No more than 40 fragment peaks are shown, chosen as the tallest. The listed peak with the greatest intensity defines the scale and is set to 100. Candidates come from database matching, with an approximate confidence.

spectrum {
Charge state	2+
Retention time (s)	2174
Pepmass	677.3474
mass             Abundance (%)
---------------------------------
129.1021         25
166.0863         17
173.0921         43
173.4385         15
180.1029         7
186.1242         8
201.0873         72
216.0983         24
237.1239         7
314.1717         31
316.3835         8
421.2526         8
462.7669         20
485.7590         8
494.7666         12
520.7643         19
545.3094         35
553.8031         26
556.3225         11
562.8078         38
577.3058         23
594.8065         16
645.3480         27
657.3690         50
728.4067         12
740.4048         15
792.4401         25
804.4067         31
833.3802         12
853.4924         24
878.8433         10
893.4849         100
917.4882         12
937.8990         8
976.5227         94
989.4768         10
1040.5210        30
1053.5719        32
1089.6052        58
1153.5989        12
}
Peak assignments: y1 (166.0863); y2 (237.1239); y7 (792.4401); y8 (893.4849); y9 (1040.5210); y9++ (520.7643); y10 (1153.5989); y10++ (577.3058); b2 (201.0873); b3 (314.1717); b7 (833.3802); b9 (989.4768); b11++ (594.8065); y9-CH4SO (976.5227); y10-CH4SO (1089.6052); y10-CH4SO++ (545.3094); b10-CH4SO (1053.5719); a2 (173.0921); p-CH4SO++ (645.3480); GK internal (186.1242)
Assignment: AELM[Oxidation]TDRVGKAF (prob. 99%)
Modifications: oxidation on M4
Calculated mass: 1352.6758 Da
Mass error: +3.3 ppm
Share of listed intensity explained: 65%
Bond coverage: 8 of 11
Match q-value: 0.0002
Species: Homo sapiens
Residues whose order the peaks leave open: A1-E2, D6-R7, V8-G9

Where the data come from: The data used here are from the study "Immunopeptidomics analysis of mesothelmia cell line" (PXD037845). Sample: Homo sapiens. There was no protease digestion in this experiment. Recorded on Orbitrap Fusion.